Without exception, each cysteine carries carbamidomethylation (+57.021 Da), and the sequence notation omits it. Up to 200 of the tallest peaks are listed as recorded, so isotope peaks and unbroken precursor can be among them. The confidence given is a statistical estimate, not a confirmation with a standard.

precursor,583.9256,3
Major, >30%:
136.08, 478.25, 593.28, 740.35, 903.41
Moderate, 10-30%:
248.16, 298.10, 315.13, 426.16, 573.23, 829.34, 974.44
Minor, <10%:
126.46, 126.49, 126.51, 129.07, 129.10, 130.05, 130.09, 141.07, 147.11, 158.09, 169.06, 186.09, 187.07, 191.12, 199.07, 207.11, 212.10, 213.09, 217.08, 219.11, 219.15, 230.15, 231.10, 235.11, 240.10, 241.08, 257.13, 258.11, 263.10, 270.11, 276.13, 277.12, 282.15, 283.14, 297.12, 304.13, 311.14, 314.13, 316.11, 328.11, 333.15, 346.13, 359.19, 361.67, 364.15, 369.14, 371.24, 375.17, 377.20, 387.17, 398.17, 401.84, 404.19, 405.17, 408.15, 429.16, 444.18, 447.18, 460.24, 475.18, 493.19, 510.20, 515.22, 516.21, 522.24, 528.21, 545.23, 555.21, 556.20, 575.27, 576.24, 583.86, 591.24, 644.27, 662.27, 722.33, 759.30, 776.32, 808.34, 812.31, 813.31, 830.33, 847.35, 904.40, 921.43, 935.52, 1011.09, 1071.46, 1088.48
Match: EGEQFANAYFDTETK, probability 0.99
Elemental formula: C77H108N18O29; Monoisotopic mass: 1748.7530 Da; Error: +1.1 ppm; Intensity explained: 84%; Bonds covered: 13 of 14; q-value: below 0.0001; Source protein: homocitrate synthase (SMACR_00737, A0A8S8ZY16); Location: 49-63; Taxon: Sordaria macrospora; Precursor neutral mass: 1748.755 Da
What each peak is: y1-H2O = 129.10, y1-NH3 = 130.09, immonium Y = 136.08, y1 = 147.11, int(AN-CO) = 158.09, b2-H2O = 169.06, int(AN) = 186.09, b2 = 187.07, int(FA-CO) = 191.12, int(DT-H2O) = 199.07, int(AY-CO) = 207.11, int(TE-H2O) = 213.09, int(DT) = 217.08, int(FA) = 219.11, y2-H2O = 230.15, int(TE) = 231.10, int(AY) = 235.11, int(EQ-H2O) = 240.10, y2 = 248.16, int(ANA) = 257.13, int(EQ) = 258.11, int(FD) = 263.10, int(QF) = 276.13, int(YF-CO) = 283.14, int(GEQ-H2O) = 297.12, b3-H2O = 298.10, int(YF) = 311.14, int(GEQ) = 315.13, b3 = 316.11, int(FAN) = 333.15, y3-H2O = 359.19, y6-H2O++ = 361.67, int(FDT) = 364.15, y3 = 377.20, int(FANA) = 404.19, b4-H2O = 426.16, b4 = 444.18, y4-H2O = 460.24, y4 = 478.25, int(FDTE) = 493.19, b5-H2O = 573.23, y5-H2O = 575.27, y5-NH3 = 576.24, b5 = 591.24, y5 = 593.28, b6-H2O = 644.27, b6 = 662.27, y6-H2O = 722.33, y6 = 740.35, b7-NH3 = 759.30, b7 = 776.32, b8-H2O = 829.34, b8-NH3 = 830.33, b8 = 847.35, y7 = 903.41, y8 = 974.44, y9-NH3 = 1071.46, y9 = 1088.48

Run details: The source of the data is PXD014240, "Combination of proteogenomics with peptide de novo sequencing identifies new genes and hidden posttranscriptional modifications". The sample originates from Sordaria macrospora. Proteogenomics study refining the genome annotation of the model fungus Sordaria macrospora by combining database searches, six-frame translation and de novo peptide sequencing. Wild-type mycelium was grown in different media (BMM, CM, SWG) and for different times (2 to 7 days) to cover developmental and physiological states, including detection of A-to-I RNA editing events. Sample conditions: strain: R19027 (wild type); genotype: wild type; genome: PRJNA391581; material: mycelium; time: 7 days; medium: BMM liquid medium; method: trypsin digestion, pH 8. Digestion enzyme: trypsin.